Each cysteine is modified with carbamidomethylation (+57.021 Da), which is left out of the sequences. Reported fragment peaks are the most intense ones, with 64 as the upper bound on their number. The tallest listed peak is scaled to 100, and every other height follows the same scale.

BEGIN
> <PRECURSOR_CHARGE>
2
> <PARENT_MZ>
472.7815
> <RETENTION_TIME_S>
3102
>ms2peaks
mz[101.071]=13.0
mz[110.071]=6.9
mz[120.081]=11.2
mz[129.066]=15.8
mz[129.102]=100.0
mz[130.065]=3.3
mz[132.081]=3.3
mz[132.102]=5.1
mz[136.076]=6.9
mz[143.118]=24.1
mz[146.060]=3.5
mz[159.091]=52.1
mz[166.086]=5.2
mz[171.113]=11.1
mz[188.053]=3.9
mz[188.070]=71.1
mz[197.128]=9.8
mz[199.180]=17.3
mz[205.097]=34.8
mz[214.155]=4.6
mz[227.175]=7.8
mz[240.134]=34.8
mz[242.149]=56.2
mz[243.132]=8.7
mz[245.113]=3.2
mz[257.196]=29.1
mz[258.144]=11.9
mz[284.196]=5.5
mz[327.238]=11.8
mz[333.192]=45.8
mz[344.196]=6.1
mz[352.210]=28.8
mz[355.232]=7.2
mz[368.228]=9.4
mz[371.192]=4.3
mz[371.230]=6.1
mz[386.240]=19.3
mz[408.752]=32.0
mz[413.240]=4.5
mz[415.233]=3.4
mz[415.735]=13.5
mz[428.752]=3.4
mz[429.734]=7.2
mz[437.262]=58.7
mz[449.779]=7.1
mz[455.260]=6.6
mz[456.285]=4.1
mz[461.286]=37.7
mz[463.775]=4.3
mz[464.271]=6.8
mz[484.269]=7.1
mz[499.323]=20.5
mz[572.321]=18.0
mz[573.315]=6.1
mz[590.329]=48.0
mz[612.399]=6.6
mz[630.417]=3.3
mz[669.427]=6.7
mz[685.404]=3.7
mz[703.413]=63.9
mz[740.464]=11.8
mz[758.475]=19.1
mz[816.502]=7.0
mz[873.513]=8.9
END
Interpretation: AGLLEKKW [99%]
Modifications: none
Elemental formula: C45H73N11O11
Precursor mass error: -0.7 ppm
Backbone bonds with an ion: 7 of 7
From protein: Platelet-activating factor acetylhydrolase IB subunit beta (PAFAH1B1, P43034)
Location: 48-55
Organism: Homo sapiens
Fragment annotation: {"a2": 101.071, "b2": 129.066, "internal-GL-CO": 143.118, "imm. W": 159.091, "internal-GL": 171.113, "internal-LL-CO": 199.180, "y1": 205.097, "a3": 214.155, "internal-LL": 227.175, "internal-EK-H2O": 240.134, "b3": 242.149, "internal-LE": 243.132, "internal-KK": 257.196, "internal-EK": 258.144, "internal-GLL": 284.196, "a4": 327.238, "y2": 333.192, "y5(2+)": 352.210, "b4": 355.232, "internal-EKK-H2O": 368.228, "internal-LEK": 371.230, "internal-EKK": 386.240, "y6(2+)": 408.752, "internal-GLLE": 413.240, "y7-NH3(2+)": 428.752, "y7(2+)": 437.262, "y3": 461.286, "precursor-H2O(2+)": 463.775, "precursor-NH3(2+)": 464.271, "internal-LEKK": 499.323, "y4-H2O": 572.321, "y4": 590.329, "y5-H2O": 685.404, "y5": 703.413, "b7": 740.464, "y6": 816.502, "y7": 873.513}

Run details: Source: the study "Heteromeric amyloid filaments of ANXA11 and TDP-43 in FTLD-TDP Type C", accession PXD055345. The sample was sourced from Homo sapiens. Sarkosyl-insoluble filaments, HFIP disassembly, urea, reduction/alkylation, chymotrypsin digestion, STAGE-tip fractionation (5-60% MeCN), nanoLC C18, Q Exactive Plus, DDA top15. The sample: material: prefrontal cortex, sarkosyl-insoluble filament extract; clinical group: FTLD-TDP type C; extract: sarkosyl-insoluble, chymotrypsin digest; fraction: 4. Digested with chymotrypsin. Recorded with HCD fragmentation (instrument: Q Exactive Plus).